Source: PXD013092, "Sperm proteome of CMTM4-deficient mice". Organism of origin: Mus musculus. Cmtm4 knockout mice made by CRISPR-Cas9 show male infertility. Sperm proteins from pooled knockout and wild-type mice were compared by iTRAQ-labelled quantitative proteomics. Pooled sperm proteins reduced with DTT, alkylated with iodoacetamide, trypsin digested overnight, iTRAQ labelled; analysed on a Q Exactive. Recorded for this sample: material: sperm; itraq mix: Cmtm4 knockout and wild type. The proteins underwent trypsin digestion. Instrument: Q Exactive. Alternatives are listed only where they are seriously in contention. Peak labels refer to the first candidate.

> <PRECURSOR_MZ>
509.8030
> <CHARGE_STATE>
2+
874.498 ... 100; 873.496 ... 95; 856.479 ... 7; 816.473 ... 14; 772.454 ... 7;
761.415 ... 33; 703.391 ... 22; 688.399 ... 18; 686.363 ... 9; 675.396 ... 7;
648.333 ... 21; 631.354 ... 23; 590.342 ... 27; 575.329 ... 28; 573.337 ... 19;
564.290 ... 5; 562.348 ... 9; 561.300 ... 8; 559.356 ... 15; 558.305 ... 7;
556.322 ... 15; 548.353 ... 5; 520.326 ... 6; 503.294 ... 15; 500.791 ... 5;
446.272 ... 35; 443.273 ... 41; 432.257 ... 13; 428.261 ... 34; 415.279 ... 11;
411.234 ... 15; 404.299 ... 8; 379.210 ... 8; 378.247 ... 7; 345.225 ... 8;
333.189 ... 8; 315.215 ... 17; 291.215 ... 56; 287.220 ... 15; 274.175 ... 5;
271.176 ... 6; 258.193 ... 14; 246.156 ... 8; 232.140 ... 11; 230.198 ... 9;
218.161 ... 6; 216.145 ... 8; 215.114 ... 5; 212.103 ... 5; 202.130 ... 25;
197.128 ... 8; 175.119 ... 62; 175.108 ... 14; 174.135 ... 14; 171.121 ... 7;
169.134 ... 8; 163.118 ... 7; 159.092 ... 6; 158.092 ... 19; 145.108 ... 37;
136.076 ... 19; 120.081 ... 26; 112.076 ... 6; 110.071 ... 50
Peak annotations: 175.119 -> y1 +R, 246.156 -> y2 +A, 333.189 -> y3 +S, 446.272 -> y4 +I, 561.300 -> y5 +D, 648.333 -> y6 +S, 761.415 -> y7 +L, 258.193 -> b1 +(+144.10)-L, 573.337 -> b4 +LSD, 158.092 -> y1-NH3, 428.261 -> y4-H2O, 230.198 -> a1, 145.108 -> cleaved tag
Best hit: (+144.10)-LLSDISAR
Estimated confidence: very strong, 99%
Error: -2.5 ppm; Matched intensity: 26%; Cleavages seen: 7 of 7; Observed mass: 1017.591 Da; Order not fixed by the main ion series: none